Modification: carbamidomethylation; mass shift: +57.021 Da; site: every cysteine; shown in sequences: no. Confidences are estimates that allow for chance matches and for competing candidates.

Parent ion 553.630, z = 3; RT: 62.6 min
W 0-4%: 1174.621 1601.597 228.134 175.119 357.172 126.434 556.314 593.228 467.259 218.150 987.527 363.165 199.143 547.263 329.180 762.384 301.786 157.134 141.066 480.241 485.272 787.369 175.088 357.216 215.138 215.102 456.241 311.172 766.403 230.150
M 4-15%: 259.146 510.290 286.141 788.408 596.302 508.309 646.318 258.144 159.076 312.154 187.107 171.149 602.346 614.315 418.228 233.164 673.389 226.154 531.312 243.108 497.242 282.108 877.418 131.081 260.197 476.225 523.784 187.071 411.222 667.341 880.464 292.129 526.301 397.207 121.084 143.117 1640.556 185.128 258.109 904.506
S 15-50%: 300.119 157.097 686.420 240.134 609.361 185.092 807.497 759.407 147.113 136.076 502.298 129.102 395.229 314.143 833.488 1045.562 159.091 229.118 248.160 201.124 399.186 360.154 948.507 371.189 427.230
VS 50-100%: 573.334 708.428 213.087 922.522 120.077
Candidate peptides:
- GTVVEGAPDFIANQIK, high
Modified residues: none | Calculated mass: 1657.8675 Da | Share of listed intensity explained: 32% | Cleavages seen: 11 of 15 | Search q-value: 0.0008 | Source protein: Importin N-terminal domain-containing protein (SMACR_03371, A0A8S8ZXC8) | Species: Sordaria macrospora | Measured neutral mass: 1657.868 Da
Fragment ions: 573.334 is y5, 686.420 is y6, 240.134 is b3-H2O, 147.113 is y1, 502.298 is y4, 129.102 is y1-H2O, 314.143 is ANQ internal, 833.488 is y7, 1045.562 is y9, 360.154 is PDF internal, 948.507 is y8, 427.230 is IANQ internal, 286.141 is VEG internal, 596.302 is b7-H2O, 258.144 is b3, 159.076 is b2, 614.315 is b7, 131.081 is a2, 260.197 is y2, 258.109 is EGA internal, 556.314 is y5-NH3, 141.066 is b2-H2O, 485.272 is y4-NH3, 357.216 is b4, 230.150 is a3

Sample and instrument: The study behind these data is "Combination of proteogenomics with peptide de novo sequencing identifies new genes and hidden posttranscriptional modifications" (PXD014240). Sample from Sordaria macrospora. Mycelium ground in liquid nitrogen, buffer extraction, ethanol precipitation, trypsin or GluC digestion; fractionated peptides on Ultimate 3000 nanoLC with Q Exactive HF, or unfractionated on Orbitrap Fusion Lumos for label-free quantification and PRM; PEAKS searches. Experimental condition: strain: R19027 (wild type); genotype: wild type; genome: PRJNA391581; material: mycelium; time: 7 days; medium: BMM liquid medium; method: trypsin digestion, pH 8. Digestion protease: trypsin.